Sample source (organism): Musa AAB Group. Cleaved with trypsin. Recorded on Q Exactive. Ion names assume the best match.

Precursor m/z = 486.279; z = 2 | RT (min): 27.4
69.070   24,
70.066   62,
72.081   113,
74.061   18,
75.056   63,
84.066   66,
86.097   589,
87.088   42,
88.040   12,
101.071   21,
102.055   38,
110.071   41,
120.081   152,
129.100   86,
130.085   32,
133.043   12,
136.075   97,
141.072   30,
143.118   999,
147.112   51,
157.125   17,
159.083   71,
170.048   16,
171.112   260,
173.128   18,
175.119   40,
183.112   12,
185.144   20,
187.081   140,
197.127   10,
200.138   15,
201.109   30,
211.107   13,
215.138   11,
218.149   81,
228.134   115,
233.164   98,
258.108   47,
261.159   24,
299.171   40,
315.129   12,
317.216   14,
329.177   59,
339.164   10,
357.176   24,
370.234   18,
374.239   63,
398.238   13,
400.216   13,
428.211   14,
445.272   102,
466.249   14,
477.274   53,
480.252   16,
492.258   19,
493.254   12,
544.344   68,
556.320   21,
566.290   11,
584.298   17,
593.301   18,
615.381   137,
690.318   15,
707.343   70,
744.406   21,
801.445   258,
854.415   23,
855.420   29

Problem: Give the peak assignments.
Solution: 72.081 Imm-V, 86.097 Imm-L/I, 102.055 Imm-E, 129.100 y1-H2O, 130.085 y1-NH3, 143.118 a2, 147.112 y1, 171.112 b2, 200.138 a3, 218.149 y2, 228.134 b3, 258.108 internal GEA, 299.171 internal AVAG, 317.216 y3, 339.164 b4-H2O, 357.176 b4, 374.239 y4, 400.216 a5, 428.211 b5, 445.272 y5, 477.274 precursor-H2O++, 544.344 y6, 615.381 y7, 801.445 y9

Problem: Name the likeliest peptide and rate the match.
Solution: {"GIGEAVAGVAK": "99%"}

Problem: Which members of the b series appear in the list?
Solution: b2, b3, b4 and b5.

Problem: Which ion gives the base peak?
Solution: m/z 143.118 is assigned as a2, that is, the first 2 residues (GI), charge 1+, minus CO.

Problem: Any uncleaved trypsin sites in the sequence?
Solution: The peptide contains none.

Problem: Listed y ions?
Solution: y1, y2, y3, y4, y5, y6, y7 and y9.